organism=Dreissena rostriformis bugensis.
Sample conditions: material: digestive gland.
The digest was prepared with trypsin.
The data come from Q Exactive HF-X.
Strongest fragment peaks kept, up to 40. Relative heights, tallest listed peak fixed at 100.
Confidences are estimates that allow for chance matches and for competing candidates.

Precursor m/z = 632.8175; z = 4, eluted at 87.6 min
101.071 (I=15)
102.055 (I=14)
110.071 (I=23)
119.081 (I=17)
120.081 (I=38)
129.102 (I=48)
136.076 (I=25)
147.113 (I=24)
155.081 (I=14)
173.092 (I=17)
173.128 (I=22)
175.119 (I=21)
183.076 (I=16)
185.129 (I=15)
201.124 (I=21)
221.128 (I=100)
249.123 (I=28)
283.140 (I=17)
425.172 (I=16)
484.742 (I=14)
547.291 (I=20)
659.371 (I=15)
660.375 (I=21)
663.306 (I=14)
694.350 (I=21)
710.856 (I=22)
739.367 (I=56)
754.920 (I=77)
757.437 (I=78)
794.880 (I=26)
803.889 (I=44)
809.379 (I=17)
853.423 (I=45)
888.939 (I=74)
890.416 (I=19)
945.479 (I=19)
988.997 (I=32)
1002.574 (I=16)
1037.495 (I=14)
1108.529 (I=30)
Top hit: TLM[Oxidation]GSVSDHVMHHSHVPVLVC[Propionamide]R
Assignment confidence: long shot
Competing matches: TLMGSVSDHVM[Oxidation]HHSHVPVLVC[Propionamide]R, long shot
Peak assignments for the first candidate:
110.071,imm. H
175.119,y1
660.375,y5
694.350,b19(3+)
757.437,y6